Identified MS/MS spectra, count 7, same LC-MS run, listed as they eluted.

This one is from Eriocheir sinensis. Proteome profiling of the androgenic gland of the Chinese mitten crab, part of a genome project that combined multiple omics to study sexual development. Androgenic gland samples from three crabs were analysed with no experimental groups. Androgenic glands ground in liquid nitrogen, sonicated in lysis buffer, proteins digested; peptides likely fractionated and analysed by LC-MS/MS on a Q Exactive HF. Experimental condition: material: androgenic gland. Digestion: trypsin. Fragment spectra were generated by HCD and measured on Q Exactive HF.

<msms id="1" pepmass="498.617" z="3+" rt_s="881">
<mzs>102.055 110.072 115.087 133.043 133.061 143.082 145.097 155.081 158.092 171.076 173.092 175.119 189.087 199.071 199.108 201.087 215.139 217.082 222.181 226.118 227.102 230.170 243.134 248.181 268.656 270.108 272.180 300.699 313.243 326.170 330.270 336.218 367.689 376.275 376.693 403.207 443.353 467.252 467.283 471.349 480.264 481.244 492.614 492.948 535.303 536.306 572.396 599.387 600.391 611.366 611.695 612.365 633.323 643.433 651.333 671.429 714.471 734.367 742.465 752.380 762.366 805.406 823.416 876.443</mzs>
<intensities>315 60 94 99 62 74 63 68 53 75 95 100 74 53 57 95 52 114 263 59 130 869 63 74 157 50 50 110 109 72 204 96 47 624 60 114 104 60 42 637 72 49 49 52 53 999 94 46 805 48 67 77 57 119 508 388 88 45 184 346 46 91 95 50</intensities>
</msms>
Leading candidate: K(+229.16)LEAATDC(+57.02)K(+229.16)
How sure: high
Fragment matches: 536.306 = y2, 230.170 = cleaved tag, 600.391 = b3, 471.349 = b2, 376.275 = y1, 651.333 = y3, 671.429 = b4, 752.380 = y4, 102.055 = imm E, 330.270 = a1, 742.465 = b5, 268.656 = y2^2, 643.433 = a4, 217.082 = internal-TD, 403.207 = y5-H2O^2, 300.699 = b3^2, 443.353 = a2, 133.043 = imm C(cam), 336.218 = b4^2, 823.416 = y5, 173.092 = internal-AT, 201.087 = internal-EA, 115.087 = internal-AA-CO, 572.396 = a3, 805.406 = y5-H2O, 714.471 = a5, 189.087 = internal-TD-CO, 143.082 = internal-AA, 326.170 = y3^2, 155.081 = internal-AT-H2O, 243.134 = internal-LE, 145.097 = internal-AT-CO, 376.693 = y4^2, 633.323 = y3-H2O, 199.071 = internal-TD-H2O, 492.948 = prec-H2O^3 iso1, 215.139 = internal-LE-CO, 876.443 = y6-H2O, 492.614 = prec-H2O^3, 367.689 = y4-H2O^2, 734.367 = y4-H2O

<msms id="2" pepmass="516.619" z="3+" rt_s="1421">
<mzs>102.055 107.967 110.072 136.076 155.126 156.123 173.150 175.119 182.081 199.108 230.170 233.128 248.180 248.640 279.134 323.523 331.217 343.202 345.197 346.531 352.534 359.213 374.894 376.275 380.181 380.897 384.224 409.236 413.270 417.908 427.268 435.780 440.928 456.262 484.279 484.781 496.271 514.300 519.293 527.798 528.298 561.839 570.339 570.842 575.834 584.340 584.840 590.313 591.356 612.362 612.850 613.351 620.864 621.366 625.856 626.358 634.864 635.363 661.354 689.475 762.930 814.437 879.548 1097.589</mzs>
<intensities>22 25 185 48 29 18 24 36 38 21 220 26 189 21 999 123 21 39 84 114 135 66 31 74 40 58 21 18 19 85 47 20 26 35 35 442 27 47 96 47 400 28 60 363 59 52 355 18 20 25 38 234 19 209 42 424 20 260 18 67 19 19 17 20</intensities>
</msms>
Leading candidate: (+229.16)-EHK(+229.16)DSLTPY
How sure: very high
Termini: one end was not made by the enzyme
Fragment matches: 279.134 = y2, 484.781 = b4^2, 626.358 = b7-H2O^2, 528.298 = b5^2, 584.840 = b6^2, 635.363 = b7^2, 230.170 = cleaved tag, 110.072 = imm H, 519.293 = b5-H2O^2, 359.213 = b1, 575.834 = b6-H2O^2, 136.076 = imm Y, 427.268 = b3^2, 380.181 = y3, 182.081 = y1, 496.271 = b2, 102.055 = imm E, 331.217 = a1, 199.108 = internal-TP, 248.640 = b2^2

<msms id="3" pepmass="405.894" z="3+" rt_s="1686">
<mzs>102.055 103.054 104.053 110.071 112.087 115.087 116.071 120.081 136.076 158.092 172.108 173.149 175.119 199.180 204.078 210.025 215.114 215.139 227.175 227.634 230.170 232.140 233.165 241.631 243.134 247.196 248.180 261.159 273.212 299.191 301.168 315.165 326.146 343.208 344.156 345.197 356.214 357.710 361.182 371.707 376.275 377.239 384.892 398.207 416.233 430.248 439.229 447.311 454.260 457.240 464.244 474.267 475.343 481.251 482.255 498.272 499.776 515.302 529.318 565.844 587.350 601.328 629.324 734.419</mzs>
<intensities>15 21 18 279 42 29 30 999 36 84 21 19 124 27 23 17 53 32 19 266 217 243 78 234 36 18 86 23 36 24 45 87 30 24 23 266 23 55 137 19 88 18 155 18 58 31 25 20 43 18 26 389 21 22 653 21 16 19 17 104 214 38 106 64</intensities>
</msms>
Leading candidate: (+229.16)-N(+0.98)HFILEGR
How sure: very high
Fragment matches: 120.081 = imm F, 482.255 = b2, 474.267 = y4, 110.071 = imm H, 345.197 = b1, 232.140 = y2, 241.631 = b2^2, 230.170 = cleaved tag, 587.350 = y5, 361.182 = y3, 175.119 = y1, 629.324 = b3, 315.165 = b3^2, 158.092 = y1-NH3, 233.165 = internal-FI-CO, 734.419 = y6, 215.114 = y2-NH3, 454.260 = a2, 112.087 = imm R-NH3, 601.328 = a3, 243.134 = internal-LE, 215.139 = internal-LE-CO, 199.180 = internal-IL-CO, 464.244 = b2-H2O, 344.156 = y3-NH3, 261.159 = internal-FI, 227.175 = internal-IL, 371.707 = b4^2, 457.240 = y4-NH3, 102.055 = imm E

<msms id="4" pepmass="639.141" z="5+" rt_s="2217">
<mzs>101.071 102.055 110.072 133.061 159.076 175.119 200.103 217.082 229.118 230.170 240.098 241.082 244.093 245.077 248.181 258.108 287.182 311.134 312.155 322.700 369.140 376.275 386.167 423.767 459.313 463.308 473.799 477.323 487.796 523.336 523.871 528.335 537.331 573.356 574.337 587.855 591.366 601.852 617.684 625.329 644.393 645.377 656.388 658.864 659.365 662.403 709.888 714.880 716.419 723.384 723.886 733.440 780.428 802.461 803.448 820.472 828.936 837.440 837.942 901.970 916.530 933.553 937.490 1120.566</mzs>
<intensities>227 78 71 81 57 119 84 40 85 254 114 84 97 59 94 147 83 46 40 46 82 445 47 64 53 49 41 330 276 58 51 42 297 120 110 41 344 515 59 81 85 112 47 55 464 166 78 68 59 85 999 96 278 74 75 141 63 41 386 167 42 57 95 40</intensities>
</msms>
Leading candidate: (+229.16)-K(+229.16)MQQVEN(+0.98)ELDQAQEQLSAANTK(+229.16)
How sure: very high
Fragment matches: 723.886 = b8^2, 601.852 = b6^2, 659.365 = b7^2, 376.275 = y1, 837.942 = b10^2, 591.366 = y3, 477.323 = y2, 537.331 = b5^2, 780.428 = b9^2, 487.796 = b4^2, 230.170 = cleaved tag, 101.071 = imm Q, 901.970 = b11^2, 662.403 = y4, 258.108 = internal-QE, 820.472 = y6, 573.356 = y3-H2O, 240.098 = internal-QE-H2O, 645.377 = y4-NH3, 574.337 = y3-NH3, 244.093 = internal-DQ, 733.440 = y5, 937.490 = b12^2, 229.118 = internal-VE, 644.393 = y4-H2O, 200.103 = internal-QA, 287.182 = y3-H2O^2, 102.055 = imm E, 803.448 = y6-NH3, 802.461 = y6-H2O, 714.880 = b8-H2O^2, 423.767 = b3^2, 828.936 = b10-H2O^2, 245.077 = internal-EN(+0.98), 716.419 = y5-NH3, 933.553 = y7, 159.076 = internal-SA, 459.313 = y2-H2O, 386.167 = internal-QEQ, 322.700 = y4-H2O^2, 916.530 = y7-NH3, 217.082 = internal-EN(+0.98)-CO

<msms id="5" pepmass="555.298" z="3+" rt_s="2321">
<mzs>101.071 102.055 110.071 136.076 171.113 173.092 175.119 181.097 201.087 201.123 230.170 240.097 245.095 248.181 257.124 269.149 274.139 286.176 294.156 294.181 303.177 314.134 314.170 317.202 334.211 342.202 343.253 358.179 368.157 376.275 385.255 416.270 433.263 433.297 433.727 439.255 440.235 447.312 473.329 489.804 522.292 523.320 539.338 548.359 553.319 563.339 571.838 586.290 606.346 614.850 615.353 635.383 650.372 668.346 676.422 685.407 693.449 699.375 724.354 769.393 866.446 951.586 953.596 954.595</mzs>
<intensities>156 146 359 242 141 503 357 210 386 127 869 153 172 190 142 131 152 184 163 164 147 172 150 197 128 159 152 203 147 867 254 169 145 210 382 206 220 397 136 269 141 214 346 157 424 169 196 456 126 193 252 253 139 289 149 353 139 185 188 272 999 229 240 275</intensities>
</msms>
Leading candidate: M(+15.99)PILDIVPTDIHQR
How sure: very high
Fragment matches: 866.446 = y7, 586.290 = b5, 553.319 = y4, 433.727 = y7^2, 110.071 = imm H, 175.119 = y1, 668.346 = y5, 769.393 = y6, 440.235 = y3, 181.097 = b2-CH4SO, 439.255 = internal-PILD, 358.179 = b3, 699.375 = b6, 245.095 = b2, 314.134 = internal-PTD, 294.181 = b3-CH4SO, 342.202 = internal-ILD, 101.071 = imm Q, 303.177 = y2, 522.292 = b5-CH4SO

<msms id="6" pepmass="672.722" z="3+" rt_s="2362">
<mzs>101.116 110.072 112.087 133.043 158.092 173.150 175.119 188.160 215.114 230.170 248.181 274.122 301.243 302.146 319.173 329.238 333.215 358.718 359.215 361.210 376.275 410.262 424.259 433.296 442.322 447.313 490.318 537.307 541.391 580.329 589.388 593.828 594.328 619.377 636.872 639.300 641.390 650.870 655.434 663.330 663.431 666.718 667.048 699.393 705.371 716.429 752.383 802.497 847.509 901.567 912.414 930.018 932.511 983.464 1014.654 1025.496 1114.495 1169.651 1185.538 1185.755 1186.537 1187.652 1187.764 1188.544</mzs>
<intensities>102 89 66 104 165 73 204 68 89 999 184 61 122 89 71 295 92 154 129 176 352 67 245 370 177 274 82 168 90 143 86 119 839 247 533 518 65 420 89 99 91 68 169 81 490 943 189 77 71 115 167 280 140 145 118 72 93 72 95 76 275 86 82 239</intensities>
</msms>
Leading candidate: (+229.16)-EMK(+229.16)PENIPWGK(+229.16)
How sure: very high
Termini: one end was not made by the enzyme
Fragment matches: 230.170 = cleaved tag, 716.429 = y4, 594.328 = b6^2, 650.870 = b7^2, 433.296 = y2, 376.275 = y1, 619.377 = y3, 424.259 = b3^2, 667.048 = prec-NH3^3, 537.307 = b5^2, 358.718 = y4^2, 359.215 = b1, 1187.652 = b6, 699.393 = b8^2, 1169.651 = y8, 847.509 = b3, 666.718 = prec-H2O^3

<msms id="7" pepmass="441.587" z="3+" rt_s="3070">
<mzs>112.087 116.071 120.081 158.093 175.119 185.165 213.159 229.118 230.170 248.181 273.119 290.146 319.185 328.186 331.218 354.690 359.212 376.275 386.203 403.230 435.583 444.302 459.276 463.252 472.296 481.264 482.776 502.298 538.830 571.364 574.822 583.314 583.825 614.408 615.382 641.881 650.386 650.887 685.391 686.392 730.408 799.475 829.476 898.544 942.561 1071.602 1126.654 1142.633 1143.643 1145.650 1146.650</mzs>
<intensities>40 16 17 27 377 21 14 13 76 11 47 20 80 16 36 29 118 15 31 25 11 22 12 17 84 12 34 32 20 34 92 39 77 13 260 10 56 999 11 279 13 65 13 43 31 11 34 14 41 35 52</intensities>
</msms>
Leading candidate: (+229.16)-EIVDIVLDR with a sodium ion in place of a proton (+21.982 Da) (unlocalised)
How sure: high
Fragment matches: 175.119 = y1, 615.382 = y5, 359.212 = b1, 472.296 = b2, 230.170 = cleaved tag, 273.119 = y2-NH3, 112.087 = imm R-NH3, 331.218 = a1, 482.776 = y8^2, 571.364 = b3, 502.298 = y4, 386.203 = y3-NH3, 158.093 = y1-NH3, 403.230 = y3, 444.302 = a2, 290.146 = y2, 463.252 = internal-IVD(+21.98)I, 328.186 = internal-VLD, 435.583 = prec-H2O^3